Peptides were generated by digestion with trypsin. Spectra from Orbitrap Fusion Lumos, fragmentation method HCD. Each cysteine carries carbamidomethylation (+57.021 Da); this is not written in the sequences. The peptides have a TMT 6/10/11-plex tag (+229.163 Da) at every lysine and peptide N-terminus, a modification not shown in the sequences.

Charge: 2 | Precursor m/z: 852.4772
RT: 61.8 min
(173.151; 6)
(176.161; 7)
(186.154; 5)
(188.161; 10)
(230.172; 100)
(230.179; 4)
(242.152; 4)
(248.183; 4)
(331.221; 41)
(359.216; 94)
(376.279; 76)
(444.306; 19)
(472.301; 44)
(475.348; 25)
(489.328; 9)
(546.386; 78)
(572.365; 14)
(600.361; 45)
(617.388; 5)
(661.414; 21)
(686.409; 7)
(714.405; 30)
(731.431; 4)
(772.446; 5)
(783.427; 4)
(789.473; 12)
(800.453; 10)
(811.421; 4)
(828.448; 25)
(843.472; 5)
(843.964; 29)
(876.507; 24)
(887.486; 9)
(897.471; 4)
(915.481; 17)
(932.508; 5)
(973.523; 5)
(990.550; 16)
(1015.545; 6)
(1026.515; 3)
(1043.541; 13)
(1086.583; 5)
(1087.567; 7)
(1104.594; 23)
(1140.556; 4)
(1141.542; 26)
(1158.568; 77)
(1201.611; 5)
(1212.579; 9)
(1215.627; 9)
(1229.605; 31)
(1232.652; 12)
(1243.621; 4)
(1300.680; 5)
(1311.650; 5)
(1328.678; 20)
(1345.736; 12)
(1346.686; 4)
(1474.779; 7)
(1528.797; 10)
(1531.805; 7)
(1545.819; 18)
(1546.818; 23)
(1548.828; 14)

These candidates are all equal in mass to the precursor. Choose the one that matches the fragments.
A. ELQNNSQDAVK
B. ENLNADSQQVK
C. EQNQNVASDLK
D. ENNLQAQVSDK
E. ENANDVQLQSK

A
Series b and y, matched ions: 20 for A, 6 for B, 4 for C, 6 for D and 4 for E.

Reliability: 0.99
Fragment matches:
376.28: y1
475.35: y2
546.39: y3
661.41: y4
789.47: y5
876.51: y6
990.55: y7
1104.59: y8
1232.65: y9
1345.74: y10
359.22: b1
472.30: b2
600.36: b3
714.41: b4
828.45: b5
915.48: b6
1043.54: b7
1158.57: b8
1229.61: b9
1328.68: b10
772.45: y5-NH3
973.52: y7-NH3
1086.58: y8-H2O
1087.57: y8-NH3
1215.63: y9-NH3
811.42: b5-NH3
897.47: b6-H2O
1026.52: b7-NH3
1140.56: b8-H2O
1141.54: b8-NH3
1212.58: b9-NH3
1311.65: b10-NH3
331.22: a1
444.31: a2
572.37: a3
686.41: a4
800.45: a5
887.49: a6
1015.55: a7
1201.61: a9
1300.68: a10
843.47: parent-H2O 2+
843.96: parent-NH3 2+
242.15: internal LQ
230.17: whole tag